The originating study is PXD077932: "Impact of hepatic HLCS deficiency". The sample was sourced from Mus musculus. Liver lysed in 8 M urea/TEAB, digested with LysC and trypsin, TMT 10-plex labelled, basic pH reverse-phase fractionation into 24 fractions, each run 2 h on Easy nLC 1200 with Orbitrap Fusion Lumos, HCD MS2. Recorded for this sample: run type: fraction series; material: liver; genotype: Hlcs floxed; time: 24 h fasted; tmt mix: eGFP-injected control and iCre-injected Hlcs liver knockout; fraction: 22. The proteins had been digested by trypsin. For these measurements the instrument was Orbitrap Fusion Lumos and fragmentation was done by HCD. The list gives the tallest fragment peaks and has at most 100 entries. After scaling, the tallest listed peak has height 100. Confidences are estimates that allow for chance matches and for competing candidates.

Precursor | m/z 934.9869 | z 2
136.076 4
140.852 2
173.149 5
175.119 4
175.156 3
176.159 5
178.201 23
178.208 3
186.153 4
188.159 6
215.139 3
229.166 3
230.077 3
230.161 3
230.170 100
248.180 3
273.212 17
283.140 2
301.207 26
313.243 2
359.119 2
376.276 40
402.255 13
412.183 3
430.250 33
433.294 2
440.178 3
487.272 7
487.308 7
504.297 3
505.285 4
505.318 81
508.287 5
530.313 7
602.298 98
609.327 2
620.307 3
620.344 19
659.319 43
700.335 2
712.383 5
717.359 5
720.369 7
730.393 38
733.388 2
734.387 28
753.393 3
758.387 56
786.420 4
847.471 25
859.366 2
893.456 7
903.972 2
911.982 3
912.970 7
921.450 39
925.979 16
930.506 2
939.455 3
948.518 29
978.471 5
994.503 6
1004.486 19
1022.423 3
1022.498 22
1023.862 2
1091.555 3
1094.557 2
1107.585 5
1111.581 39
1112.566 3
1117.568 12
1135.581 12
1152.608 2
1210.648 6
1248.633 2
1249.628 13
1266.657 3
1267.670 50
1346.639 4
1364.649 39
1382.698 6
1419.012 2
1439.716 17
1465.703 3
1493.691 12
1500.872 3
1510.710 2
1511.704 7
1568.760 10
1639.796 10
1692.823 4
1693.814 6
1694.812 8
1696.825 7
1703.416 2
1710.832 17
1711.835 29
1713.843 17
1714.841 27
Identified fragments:
136.076	imm. Y
215.139	int TL
230.077	int ND
230.170	cleaved tag
273.212	a1
301.207	b1
359.119	int NDE
376.276	y1
402.255	a2
430.250	b2
487.272	b3
487.308	y2-18
505.318	y2
602.298	b4
620.344	y3
659.319	b5
717.359	y4-17
720.369	y11(2+)
730.393	a6
734.387	y4
758.387	b6
847.471	y5
893.456	a7
921.450	b7
925.979	prec-18(2+)
930.506	y6-18
948.518	y6
994.503	a8
1004.486	b8-18
1022.498	b8
1094.557	y7-17
1107.585	a9
1111.581	y7
1117.568	b9-18
1135.581	b9
1210.648	y8
1249.628	b10
1267.670	y9
1346.639	b11-18
1364.649	b11
1382.698	y10
1439.716	y11
1465.703	a12
1493.691	b12
1568.760	y12
Interpretation: [+229.1629]-AEGDGVYTLNDEK[+229.1629]
Confidence in the match: very strong, 99%
Elemental formula: C75[13C]8H131N17[15N]2O29
Matched intensity: 78%
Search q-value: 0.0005
Precursor neutral mass: 1867.959 Da